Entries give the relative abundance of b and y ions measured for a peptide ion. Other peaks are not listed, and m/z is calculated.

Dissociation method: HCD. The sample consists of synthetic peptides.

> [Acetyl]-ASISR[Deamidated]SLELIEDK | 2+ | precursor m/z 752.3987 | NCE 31
> 147.113=8.0 (y1)
> 201.087=10.0 (b2)
> 262.140=20.0 (y2)
> 314.171=46.0 (b3)
> 391.182=38.0 (y3)
> 401.203=33.0 (b4)
> 504.266=28.0 (y4)
> 617.350=20.0 (y5)
> 746.393=34.0 (y6)
> 859.477=26.0 (y7)
> 946.509=100.0 (y8)
> 1103.594=7.0 (y9)
> 1190.626=44.0 (y10)

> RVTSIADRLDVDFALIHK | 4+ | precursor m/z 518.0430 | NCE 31
> 147.113=3.0 (y1)
> 255.674=3.0 (y4++)
> 256.177=1.0 (b2)
> 284.172=20.0 (y2)
> 291.192=5.0 (y5++)
> 364.726=9.0 (y6++)
> 397.256=13.0 (y3)
> 422.240=3.0 (y7++)
> 444.257=12.0 (b4)
> 450.257=1.0 (b8++)
> 510.340=21.0 (y4)
> 557.341=4.0 (b5)
> 564.312=36.0 (b10++)
> 581.377=23.0 (y5)
> 605.332=4.0 (y16+++)
> 613.846=13.0 (b11++)
> 671.360=100.0 (b12++)
> 721.394=3.0 (y12++)
> 728.445=9.0 (y6)
> 743.405=1.0 (b7)
> 744.894=22.0 (b13++)
> 756.912=14.0 (y13++)
> 780.412=19.0 (b14++)
> 813.454=7.0 (y14++)
> 836.954=4.0 (b15++)
> 843.472=5.0 (y7)
> 856.970=3.0 (y15++)
> 893.497=1.0 (b16++)

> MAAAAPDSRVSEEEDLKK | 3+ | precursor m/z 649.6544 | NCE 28
> 147.113=3.0 (y1)
> 203.085=25.0 (b2)
> 274.122=21.0 (b3)
> 275.208=3.0 (y2)
> 345.159=10.0 (b4)
> 388.292=6.0 (y3)
> 416.196=5.0 (b5)
> 503.319=1.0 (y4)
> 660.344=23.0 (y11++)
> 717.857=2.0 (y12++)
> 766.384=82.0 (y13++)
> 801.902=46.0 (y14++)
> 837.421=46.0 (y15++)
> 872.939=100.0 (y16++)
> 908.458=45.0 (y17++)

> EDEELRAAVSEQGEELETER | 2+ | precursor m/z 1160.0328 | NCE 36
> 175.119=35.0 (y1)
> 245.077=4.0 (b2)
> 374.119=6.0 (b3)
> 405.209=20.0 (y3)
> 503.162=7.0 (b4)
> 647.336=22.0 (y5)
> 772.347=8.0 (b6)
> 776.378=13.0 (y6)
> 852.413=5.0 (y15++)
> 908.955=52.0 (y16++)
> 962.443=5.0 (y8)
> 973.477=21.0 (y17++)
> 1013.490=13.0 (b9)
> 1037.998=100.0 (y18++)
> 1090.501=19.0 (y9)
> 1095.511=15.0 (y19++)
> 1229.564=13.0 (b11)
> 1306.576=16.0 (y11)
> 1357.623=5.0 (b12)
> 1476.681=8.0 (y13)
> 1547.718=17.0 (y14)
> 1672.730=6.0 (b15)
> 1914.856=5.0 (b17)

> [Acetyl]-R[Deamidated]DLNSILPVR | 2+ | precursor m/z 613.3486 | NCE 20
> 200.103=38.0 (b1)
> 315.130=13.0 (b2)
> 371.240=100.0 (y3)
> 428.214=13.0 (b3)
> 484.324=63.0 (y4)
> 542.257=8.0 (b4)
> 597.408=9.0 (y5)
> 684.440=24.0 (y6)
> 742.373=12.0 (b6)
> 798.483=36.0 (y7)
> 855.457=22.0 (b7)
> 911.567=8.0 (y8)
> 1026.594=68.0 (y9)

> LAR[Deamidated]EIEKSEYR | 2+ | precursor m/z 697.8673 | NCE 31
> 175.119=13.0 (y1)
> 185.128=32.0 (b2)
> 338.182=60.0 (y2)
> 342.214=17.0 (b3)
> 462.743=6.0 (y7++)
> 467.225=7.0 (y3)
> 471.256=14.0 (b4)
> 527.264=40.0 (y8++)
> 554.257=39.0 (y4)
> 605.807=27.0 (y9++)
> 610.812=3.0 (b10++)
> 641.325=28.0 (y10++)
> 682.352=52.0 (y5)
> 713.383=2.0 (b6)
> 811.394=71.0 (y6)
> 924.479=64.0 (y7)
> 1053.521=100.0 (y8)
> 1057.552=5.0 (b9)
> 1210.606=5.0 (y9)